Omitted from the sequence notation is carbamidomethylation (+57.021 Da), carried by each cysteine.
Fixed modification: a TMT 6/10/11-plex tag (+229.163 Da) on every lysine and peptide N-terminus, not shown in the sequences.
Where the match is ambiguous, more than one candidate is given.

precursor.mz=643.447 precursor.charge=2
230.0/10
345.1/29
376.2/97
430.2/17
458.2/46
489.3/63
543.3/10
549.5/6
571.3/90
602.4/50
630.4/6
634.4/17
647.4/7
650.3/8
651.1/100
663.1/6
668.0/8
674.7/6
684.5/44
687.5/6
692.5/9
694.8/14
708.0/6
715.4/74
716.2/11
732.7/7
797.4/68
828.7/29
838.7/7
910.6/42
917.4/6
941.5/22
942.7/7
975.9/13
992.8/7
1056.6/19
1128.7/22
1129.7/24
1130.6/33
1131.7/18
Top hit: DLILLIK (prob. 85%); or DILLILK (prob. 5%); or DLLLLLK (prob. 5%)
These differ only by I and L, which have the same mass.
Mods: only the fixed ones | Elemental formula: C56[13C]8H114N10[15N]2O14 | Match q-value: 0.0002 | Precursor neutral mass: 1284.879 Da | Residues whose order the peaks leave open: none
Fragment matches for the first candidate: b1 345.1 | y1 376.2 | a2 430.2 | b2 458.2 | y2 489.3 | a3 543.3 | b3 571.3 | y3 602.4 | precursor-H2O²⁺ 634.4 | b4 684.5 | y4 715.4 | b5 797.4 | y5 828.7 | b6 910.6 | y6 941.5 | y6+i 942.7

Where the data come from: The sample under study is from Homo sapiens. Proteins were cut into peptides with trypsin. Data were collected with CID fragmentation on Orbitrap Fusion. Fragments were measured at unit resolution, so match them within 0.5 m/z.